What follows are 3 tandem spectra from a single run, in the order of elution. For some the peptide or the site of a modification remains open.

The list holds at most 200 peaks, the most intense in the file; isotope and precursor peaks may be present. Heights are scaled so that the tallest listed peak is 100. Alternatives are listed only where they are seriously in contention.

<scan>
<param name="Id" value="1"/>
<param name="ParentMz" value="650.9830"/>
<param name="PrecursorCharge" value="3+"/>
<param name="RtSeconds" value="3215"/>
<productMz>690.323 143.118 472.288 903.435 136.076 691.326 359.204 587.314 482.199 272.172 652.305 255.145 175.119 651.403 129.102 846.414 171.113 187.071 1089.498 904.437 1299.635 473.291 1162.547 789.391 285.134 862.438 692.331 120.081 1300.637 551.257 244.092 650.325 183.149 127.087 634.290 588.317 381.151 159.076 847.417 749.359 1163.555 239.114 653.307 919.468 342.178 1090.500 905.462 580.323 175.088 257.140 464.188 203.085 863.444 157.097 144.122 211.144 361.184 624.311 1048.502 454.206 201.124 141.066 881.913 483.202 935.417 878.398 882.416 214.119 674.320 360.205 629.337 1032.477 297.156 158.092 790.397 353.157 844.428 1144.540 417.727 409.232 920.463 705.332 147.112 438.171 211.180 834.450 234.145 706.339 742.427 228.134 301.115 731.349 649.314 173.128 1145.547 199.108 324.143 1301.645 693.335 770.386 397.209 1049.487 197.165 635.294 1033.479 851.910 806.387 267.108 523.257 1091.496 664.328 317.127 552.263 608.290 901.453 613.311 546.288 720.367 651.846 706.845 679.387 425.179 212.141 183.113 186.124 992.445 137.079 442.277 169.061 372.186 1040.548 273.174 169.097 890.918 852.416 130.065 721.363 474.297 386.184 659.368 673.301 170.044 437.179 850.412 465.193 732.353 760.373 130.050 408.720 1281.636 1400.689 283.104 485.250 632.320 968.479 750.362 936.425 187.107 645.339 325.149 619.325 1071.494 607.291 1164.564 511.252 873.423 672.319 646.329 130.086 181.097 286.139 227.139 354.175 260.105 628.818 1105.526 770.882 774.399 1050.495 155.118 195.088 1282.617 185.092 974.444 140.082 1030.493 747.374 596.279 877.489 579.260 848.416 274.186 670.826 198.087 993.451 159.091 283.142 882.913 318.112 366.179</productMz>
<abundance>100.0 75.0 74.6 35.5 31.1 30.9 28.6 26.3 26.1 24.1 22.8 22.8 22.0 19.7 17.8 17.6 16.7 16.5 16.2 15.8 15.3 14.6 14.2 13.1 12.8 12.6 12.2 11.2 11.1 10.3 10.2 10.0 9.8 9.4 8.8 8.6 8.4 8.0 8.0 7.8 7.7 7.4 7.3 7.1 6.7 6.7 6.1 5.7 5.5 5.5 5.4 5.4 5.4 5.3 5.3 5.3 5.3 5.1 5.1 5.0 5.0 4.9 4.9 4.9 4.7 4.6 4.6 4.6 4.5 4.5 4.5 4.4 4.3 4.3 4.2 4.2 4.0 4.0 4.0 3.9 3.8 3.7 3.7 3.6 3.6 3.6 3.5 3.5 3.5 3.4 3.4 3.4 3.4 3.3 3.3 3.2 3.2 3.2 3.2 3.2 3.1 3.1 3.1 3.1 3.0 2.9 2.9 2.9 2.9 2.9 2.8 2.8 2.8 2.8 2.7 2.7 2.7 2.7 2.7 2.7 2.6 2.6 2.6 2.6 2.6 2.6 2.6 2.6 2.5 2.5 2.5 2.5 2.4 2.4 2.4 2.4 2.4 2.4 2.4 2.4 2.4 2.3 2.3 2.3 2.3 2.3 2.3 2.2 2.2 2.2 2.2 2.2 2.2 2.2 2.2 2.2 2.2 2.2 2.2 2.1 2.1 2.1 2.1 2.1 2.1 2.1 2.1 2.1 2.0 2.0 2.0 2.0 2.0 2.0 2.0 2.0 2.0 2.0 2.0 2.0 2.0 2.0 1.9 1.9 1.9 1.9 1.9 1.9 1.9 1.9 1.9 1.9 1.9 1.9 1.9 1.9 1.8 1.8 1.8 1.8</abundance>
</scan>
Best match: GIGGEHTPIGEGGVCDISPR
Est. probability: 90%
Fragment assignments: 175.119 (y1) | 272.172 (y2) | 359.204 (y3) | 472.288 (y4) | 587.314 (y5) | 690.323 (y6) | 789.391 (y7) | 846.414 (y8) | 903.435 (y9) | 1032.477 (y10) | 1089.498 (y11) | 1299.635 (y13) | 1400.689 (y14) | 890.918 (y18++) | 171.113 (b2) | 228.134 (b3) | 551.257 (b6) | 749.359 (b8) | 862.438 (b9) | 919.468 (b10) | 1048.502 (b11) | 1105.526 (b12) | 1162.547 (b13) | 158.092 (y1-NH3) | 255.145 (y2-NH3) | 342.178 (y3-NH3) | 672.319 (y6-H2O) | 673.301 (y6-NH3) | 1071.494 (y11-H2O) | 1282.617 (y13-NH3) | 760.373 (y15-H2O++) | 881.913 (y18-H2O++) | 634.290 (b7-H2O) | 731.349 (b8-H2O) | 366.179 (b8-H2O++) | 844.428 (b9-H2O) | 901.453 (b10-H2O) | 1030.493 (b11-H2O) | 1144.540 (b13-H2O) | 143.118 (a2) | 721.363 (a8) | 834.450 (a9) | 129.102 (int(GV-CO)) | 157.097 (int(GV)) | 159.076 (int(GE-CO)) | 169.061 (int(GE-H2O)) | 173.128 (int(IS-CO)) | 181.097 (int(TP-H2O)) | 183.113 (int(IS-H2O)) | 183.149 (int(PI-CO)) | 185.092 (int(SP)) | 187.071 (int(GE)) | 199.108 (int(TP)) | 201.124 (int(IS)) | 203.085 (int(VC)) | 211.144 (int(PI)) | 214.119 (int(GGV)) | 239.114 (int(HT)) | 244.092 (int(GGE)) | 260.105 (int(GVC)) | 267.108 (int(EH)) | 301.115 (int(GEGG)) | 317.127 (int(GGVC)) | 318.112 (int(VCD)) | 381.151 (int(GGEH)) | 397.209 (int(PIGE)) | 425.179 (int(GEHT)) | 511.252 (int(PIGEGG)) | 144.122 (a2 isotope) | 273.174 (y2 isotope) | 360.205 (y3 isotope) | 473.291 (y4 isotope) | 474.297 (y4 2nd isotope) | 552.263 (b6 isotope) | 588.317 (y5 isotope) | 635.294 (b7-H2O isotope) | 691.326 (y6 isotope) | 692.331 (y6 2nd isotope) | 693.335 (y6 3rd isotope) | 732.353 (b8-H2O isotope) | 750.362 (b8 isotope) | 790.397 (y7 isotope) | 847.417 (y8 isotope) | 848.416 (y8 2nd isotope) | 863.444 (b9 isotope) | 882.416 (y18-H2O++ isotope) | 882.913 (y18-H2O++ 2nd isotope) | 904.437 (y9 isotope) | 1033.479 (y10 isotope) | 1090.500 (y11 isotope) | 1091.496 (y11 2nd isotope) | 1145.547 (b13-H2O isotope) | 1163.555 (b13 isotope) | 1164.564 (b13 2nd isotope) | 1300.637 (y13 isotope) | 1301.645 (y13 2nd isotope)

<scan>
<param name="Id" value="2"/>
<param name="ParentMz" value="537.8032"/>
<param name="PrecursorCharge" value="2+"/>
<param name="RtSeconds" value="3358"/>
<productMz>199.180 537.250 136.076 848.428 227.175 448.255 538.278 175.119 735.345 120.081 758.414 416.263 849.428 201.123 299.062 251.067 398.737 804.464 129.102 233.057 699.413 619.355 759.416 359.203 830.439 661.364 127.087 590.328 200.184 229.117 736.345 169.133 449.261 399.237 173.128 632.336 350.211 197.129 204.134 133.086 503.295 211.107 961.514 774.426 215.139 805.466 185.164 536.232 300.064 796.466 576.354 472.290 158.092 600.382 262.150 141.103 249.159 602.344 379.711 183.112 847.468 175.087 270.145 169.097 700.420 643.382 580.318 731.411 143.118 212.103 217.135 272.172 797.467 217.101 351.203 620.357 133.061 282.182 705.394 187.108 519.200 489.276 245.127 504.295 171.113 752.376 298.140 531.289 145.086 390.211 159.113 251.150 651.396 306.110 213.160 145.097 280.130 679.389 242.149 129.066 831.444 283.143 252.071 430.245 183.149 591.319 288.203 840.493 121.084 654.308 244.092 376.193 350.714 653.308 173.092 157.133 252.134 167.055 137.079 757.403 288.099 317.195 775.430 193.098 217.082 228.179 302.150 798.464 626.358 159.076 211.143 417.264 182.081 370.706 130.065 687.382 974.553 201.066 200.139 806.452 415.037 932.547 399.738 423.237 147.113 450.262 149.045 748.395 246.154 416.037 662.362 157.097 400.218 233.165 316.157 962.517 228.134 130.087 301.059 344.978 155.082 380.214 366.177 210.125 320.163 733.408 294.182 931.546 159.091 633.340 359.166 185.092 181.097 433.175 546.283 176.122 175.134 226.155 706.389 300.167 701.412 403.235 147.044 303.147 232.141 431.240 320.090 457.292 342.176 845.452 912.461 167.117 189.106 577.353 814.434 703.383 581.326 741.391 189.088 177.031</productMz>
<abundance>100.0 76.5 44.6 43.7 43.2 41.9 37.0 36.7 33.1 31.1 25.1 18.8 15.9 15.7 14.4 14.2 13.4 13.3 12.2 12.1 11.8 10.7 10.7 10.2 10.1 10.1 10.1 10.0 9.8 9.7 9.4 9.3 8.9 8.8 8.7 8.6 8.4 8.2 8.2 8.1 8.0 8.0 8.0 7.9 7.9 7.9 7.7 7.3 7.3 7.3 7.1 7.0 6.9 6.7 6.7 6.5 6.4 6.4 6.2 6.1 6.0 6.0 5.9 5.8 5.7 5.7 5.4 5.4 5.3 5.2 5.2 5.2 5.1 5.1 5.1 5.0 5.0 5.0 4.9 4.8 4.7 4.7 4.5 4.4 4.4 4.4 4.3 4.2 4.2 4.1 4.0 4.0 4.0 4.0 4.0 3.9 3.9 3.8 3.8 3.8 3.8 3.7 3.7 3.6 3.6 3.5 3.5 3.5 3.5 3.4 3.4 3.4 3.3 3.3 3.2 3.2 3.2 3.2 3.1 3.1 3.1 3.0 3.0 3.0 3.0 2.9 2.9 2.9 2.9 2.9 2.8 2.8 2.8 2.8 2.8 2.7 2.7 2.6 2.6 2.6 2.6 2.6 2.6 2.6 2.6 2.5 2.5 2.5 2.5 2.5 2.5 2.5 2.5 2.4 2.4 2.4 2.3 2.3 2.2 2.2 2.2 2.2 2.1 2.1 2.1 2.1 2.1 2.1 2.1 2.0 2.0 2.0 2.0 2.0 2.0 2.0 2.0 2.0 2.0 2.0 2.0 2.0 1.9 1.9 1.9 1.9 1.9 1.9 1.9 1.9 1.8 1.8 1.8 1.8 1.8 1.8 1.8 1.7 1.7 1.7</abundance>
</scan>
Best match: ILICTDVAAR
Est. probability: 45%
Other contenders: ILLCTDVAAR, 45%
Fragment assignments, taking the likeliest candidate: 175.119 (y1) | 246.154 (y2) | 317.195 (y3) | 416.263 (y4) | 531.289 (y5) | 632.336 (y6) | 735.345 (y7) | 848.428 (y8) | 961.514 (y9) | 227.175 (b2) | 758.414 (b7) | 158.092 (y1-NH3) | 300.167 (y3-NH3) | 199.180 (a2) | 242.149 (int(VAA)) | 320.090 (int(CTD)) | 433.175 (int(ICTD)) | 176.122 (y1 isotope) | 200.184 (a2 isotope) | 228.179 (b2 isotope) | 417.264 (y4 isotope) | 633.340 (y6 isotope) | 736.345 (y7 isotope) | 759.416 (b7 isotope) | 849.428 (y8 isotope) | 962.517 (y9 isotope)

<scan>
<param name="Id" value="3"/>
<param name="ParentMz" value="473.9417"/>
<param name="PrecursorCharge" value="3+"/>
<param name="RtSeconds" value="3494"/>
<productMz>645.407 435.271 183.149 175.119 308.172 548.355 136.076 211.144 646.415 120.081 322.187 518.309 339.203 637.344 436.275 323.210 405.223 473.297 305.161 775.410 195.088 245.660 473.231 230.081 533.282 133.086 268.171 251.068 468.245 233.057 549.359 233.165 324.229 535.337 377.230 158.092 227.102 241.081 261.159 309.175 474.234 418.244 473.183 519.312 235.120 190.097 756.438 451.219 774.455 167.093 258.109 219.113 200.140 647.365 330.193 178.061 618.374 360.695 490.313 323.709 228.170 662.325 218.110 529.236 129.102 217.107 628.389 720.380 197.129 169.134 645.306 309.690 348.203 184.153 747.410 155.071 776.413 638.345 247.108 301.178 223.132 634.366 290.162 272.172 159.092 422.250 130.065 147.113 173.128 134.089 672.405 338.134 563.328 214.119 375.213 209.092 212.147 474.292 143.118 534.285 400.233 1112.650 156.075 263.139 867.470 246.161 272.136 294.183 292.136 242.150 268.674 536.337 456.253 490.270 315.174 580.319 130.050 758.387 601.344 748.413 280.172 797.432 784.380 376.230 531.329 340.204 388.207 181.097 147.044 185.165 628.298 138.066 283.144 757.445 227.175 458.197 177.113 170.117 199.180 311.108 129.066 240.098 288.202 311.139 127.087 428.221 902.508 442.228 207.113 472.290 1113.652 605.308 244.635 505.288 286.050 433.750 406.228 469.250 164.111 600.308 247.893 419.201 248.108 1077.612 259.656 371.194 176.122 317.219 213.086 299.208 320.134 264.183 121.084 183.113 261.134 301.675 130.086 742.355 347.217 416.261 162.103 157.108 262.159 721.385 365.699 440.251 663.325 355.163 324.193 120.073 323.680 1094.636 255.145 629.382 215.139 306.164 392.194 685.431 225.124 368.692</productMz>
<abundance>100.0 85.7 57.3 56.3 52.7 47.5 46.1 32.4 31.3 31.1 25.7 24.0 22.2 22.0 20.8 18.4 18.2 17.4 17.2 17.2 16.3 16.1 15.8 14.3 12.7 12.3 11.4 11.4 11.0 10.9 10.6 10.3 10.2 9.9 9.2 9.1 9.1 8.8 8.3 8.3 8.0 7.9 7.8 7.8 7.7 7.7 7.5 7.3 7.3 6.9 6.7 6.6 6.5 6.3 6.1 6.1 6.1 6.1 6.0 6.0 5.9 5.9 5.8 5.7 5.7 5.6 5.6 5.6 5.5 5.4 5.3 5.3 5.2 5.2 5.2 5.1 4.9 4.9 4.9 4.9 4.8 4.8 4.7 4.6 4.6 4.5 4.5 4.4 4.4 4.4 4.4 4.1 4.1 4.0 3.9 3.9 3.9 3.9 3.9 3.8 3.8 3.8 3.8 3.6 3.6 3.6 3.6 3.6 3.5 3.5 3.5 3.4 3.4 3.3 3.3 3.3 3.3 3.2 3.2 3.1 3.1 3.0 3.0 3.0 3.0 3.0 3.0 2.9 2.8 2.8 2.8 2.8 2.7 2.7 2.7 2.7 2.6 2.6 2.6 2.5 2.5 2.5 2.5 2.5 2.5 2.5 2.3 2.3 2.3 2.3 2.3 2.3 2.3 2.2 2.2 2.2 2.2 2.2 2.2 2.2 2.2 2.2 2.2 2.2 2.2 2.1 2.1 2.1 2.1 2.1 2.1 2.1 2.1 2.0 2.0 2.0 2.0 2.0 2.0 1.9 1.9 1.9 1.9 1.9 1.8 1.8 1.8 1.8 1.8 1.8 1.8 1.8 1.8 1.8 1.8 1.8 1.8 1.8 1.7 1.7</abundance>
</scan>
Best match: IGHPLQEPILFR
Est. probability: 99%
Theoretical neutral mass: 1418.8034 Da
Precursor error: -0.1 ppm
From protein: tRNA (guanine(37)-N1)-methyltransferase (PTSG_06694, F2UFR2)
Fragment assignments: 175.119 (y1) | 322.187 (y2) | 435.271 (y3) | 548.355 (y4) | 645.407 (y5) | 323.210 (y5++) | 774.455 (y6) | 902.508 (y7) | 1112.650 (y9) | 308.172 (b3) | 405.223 (b4) | 518.309 (b5) | 259.656 (b5++) | 775.410 (b7) | 388.207 (b7++) | 157.108 (y1-H2O) | 158.092 (y1-NH3) | 305.161 (y2-NH3) | 418.244 (y3-NH3) | 531.329 (y4-NH3) | 756.438 (y6-H2O) | 1094.636 (y9-H2O) | 290.162 (b3-H2O) | 315.174 (b6-NH3++) | 758.387 (b7-NH3) | 428.221 (b8-NH3++) | 143.118 (a2) | 377.230 (a4) | 490.313 (a5) | 747.410 (a7) | 167.093 (int(GH-CO)) | 183.149 (int(PL-CO)) | 195.088 (int(GH)) | 199.180 (int(IL-CO)) | 209.092 (int(EP-H2O)) | 211.144 (int(PL)) | 227.102 (int(EP)) | 227.175 (int(IL)) | 233.165 (int(LF-CO)) | 235.120 (int(HP)) | 240.098 (int(QE-H2O)) | 242.150 (int(LQ)) | 258.109 (int(QE)) | 261.159 (int(LF)) | 324.229 (int(PIL)) | 339.203 (int(PLQ)) | 348.203 (int(HPL)) | 355.163 (int(QEP)) | 371.194 (int(LQE)) | 468.245 (int(PLQE)) | 120.081 (immonium F) | 121.084 (immonium F isotope) | 176.122 (y1 isotope) | 184.153 (int(PL-CO) isotope) | 212.147 (int(PL) isotope) | 306.164 (y2-NH3 isotope) | 309.175 (b3 isotope) | 323.709 (y5++ isotope) | 340.204 (int(PLQ) isotope) | 406.228 (b4 isotope) | 436.275 (y3 isotope) | 469.250 (int(PLQE) isotope) | 519.312 (b5 isotope) | 549.359 (y4 isotope) | 646.415 (y5 isotope) | 748.413 (a7 isotope) | 757.445 (y6-H2O isotope) | 776.413 (b7 isotope) | 1113.652 (y9 isotope)

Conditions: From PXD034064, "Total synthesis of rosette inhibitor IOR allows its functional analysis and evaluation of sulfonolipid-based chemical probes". The protease used was trypsin.